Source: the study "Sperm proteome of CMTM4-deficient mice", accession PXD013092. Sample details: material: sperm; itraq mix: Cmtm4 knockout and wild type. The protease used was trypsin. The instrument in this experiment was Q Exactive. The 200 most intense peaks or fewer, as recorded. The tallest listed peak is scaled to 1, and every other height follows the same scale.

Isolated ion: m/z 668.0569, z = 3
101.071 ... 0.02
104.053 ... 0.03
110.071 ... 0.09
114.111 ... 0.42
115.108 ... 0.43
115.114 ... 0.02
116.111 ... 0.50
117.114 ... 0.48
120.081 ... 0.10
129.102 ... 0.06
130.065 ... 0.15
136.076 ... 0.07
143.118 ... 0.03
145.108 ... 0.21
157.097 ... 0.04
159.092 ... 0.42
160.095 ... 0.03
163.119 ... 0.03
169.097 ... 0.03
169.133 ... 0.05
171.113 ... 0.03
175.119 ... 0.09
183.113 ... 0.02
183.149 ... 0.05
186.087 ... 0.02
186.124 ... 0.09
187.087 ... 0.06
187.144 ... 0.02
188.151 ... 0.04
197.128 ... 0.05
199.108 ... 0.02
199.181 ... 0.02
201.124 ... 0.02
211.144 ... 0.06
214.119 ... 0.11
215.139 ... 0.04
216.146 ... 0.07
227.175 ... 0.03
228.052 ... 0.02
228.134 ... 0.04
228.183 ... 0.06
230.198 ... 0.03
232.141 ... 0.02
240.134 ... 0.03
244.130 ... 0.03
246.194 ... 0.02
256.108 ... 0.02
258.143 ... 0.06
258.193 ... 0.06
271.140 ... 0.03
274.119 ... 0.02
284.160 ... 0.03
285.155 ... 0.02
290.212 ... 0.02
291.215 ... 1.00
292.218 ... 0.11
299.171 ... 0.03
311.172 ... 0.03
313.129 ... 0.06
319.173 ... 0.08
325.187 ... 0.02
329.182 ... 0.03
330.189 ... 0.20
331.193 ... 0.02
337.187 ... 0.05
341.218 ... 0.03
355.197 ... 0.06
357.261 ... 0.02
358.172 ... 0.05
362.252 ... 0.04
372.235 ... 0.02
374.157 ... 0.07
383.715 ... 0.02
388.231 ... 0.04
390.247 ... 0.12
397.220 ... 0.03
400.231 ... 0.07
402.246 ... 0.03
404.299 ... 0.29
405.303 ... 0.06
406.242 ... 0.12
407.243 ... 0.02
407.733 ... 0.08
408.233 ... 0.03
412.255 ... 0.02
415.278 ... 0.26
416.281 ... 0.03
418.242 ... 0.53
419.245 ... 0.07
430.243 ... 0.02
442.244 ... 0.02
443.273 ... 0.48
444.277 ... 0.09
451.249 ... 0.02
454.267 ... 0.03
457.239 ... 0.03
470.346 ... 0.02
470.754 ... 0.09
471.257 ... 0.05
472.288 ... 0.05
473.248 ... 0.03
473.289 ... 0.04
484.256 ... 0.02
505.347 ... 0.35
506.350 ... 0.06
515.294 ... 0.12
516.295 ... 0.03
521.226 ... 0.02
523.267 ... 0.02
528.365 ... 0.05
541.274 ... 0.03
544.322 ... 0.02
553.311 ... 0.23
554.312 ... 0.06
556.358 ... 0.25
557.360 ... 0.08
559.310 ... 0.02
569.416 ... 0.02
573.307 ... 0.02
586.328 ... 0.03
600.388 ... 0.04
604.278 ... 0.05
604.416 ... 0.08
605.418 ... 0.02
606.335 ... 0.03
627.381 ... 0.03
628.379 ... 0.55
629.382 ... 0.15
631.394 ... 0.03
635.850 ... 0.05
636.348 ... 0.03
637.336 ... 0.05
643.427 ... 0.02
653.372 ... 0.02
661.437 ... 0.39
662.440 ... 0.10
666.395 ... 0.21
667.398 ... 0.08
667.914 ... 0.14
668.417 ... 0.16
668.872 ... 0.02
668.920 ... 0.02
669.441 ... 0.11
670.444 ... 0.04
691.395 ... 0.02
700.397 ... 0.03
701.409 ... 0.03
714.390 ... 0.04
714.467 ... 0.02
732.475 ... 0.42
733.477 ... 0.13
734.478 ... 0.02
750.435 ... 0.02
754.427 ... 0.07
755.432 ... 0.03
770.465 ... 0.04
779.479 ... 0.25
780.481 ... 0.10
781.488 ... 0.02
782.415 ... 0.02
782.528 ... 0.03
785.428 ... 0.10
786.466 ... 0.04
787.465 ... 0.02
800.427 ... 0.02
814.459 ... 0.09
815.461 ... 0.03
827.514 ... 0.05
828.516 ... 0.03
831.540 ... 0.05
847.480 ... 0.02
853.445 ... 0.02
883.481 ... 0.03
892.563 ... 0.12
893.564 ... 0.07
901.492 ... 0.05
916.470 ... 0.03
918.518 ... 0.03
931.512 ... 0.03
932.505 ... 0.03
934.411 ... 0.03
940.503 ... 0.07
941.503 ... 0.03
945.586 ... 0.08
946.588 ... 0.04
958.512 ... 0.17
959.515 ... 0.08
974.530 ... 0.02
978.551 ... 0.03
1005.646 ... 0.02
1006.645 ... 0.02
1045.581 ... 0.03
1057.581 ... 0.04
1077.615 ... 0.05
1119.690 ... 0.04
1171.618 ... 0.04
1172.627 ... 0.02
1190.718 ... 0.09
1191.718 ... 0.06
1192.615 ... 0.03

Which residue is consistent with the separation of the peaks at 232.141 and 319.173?
Difference 87.032, in line with serine (S) (residue mass 87.032).

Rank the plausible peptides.
[iTRAQ4plex]-SSVPIWSGVNVAGVTLK[iTRAQ4plex] 0.99

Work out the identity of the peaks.
291.215 -> y1+, 628.379 -> b5+, 418.242 -> b3+, 116.111 -> reporter, 117.114 -> reporter, 115.108 -> reporter, 732.475 -> y6+, 159.092 -> imm W, 114.111 -> reporter, 661.437 -> y5+, 505.347 -> y3+, 404.299 -> y2+, 145.108 -> whole tag, 958.512 -> b8+, 629.382 -> b5+ M+1, 733.477 -> y6+ M+1, 515.294 -> b4+, 390.247 -> a3+, 214.119 -> internal VN, 292.218 -> y1+ M+1, 662.440 -> y5+ M+1, 814.459 -> b6+, 186.124 -> internal VN-CO, 945.586 -> y8+, 319.173 -> b2+, 959.515 -> b8+ M+1, 604.416 -> y4+, 400.231 -> b3-H2O+, 940.503 -> b8-H2O+, 419.245 -> b3+ M+1, 211.144 -> internal PI, 506.350 -> y3+ M+1, 405.303 -> y2+ M+1, 129.102 -> internal GV-CO, 258.143 -> internal GVT, 831.540 -> y7+, 901.492 -> b7+, 358.172 -> internal SGVN, 197.128 -> internal VP, 169.133 -> internal VP-CO, 183.149 -> internal PI-CO, 600.388 -> a5+, 1171.618 -> b10+, 786.466 -> a6+, 946.588 -> y8+ M+1, 228.134 -> internal VAG, 215.139 -> internal TL, 157.097 -> internal GV, 1057.581 -> b9+, 160.095 -> imm W M+1, 284.160 -> internal SVP, 271.140 -> internal GVN, 240.134 -> internal GVT-H2O, 541.274 -> internal PIWSG, 329.182 -> internal AGVT, 516.295 -> b4+ M+1, 143.118 -> internal VA-CO, 941.503 -> b8-H2O+ M+1, 883.481 -> b7-H2O+, 171.113 -> internal VA, 244.130 -> internal SGV, 815.461 -> b6+ M+1, 714.467 -> y6-H2O+, 285.155 -> internal NVA, 1172.627 -> b10+ M+1, 183.113 -> internal VT-H2O, 232.141 -> b1+, 187.144 -> internal TL-CO, 256.108 -> internal WS-H2O, 115.114 -> reporter, 274.119 -> internal WS, 605.418 -> y4+ M+1, 201.124 -> internal VT, 484.256 -> internal PIWS, 787.465 -> a6+ M+1, 734.478 -> y6+ M+2, 643.427 -> y5-H2O+

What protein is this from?
L-lactate dehydrogenase C chain (Ldhc, P00342), residues 196 to 212.

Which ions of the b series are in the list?
b1, b2, b3, b4, b5, b6, b7, b8, b9 and b10.

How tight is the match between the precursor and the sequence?
The m/z should be 668.0574 in theory, so the error is -0.7 ppm.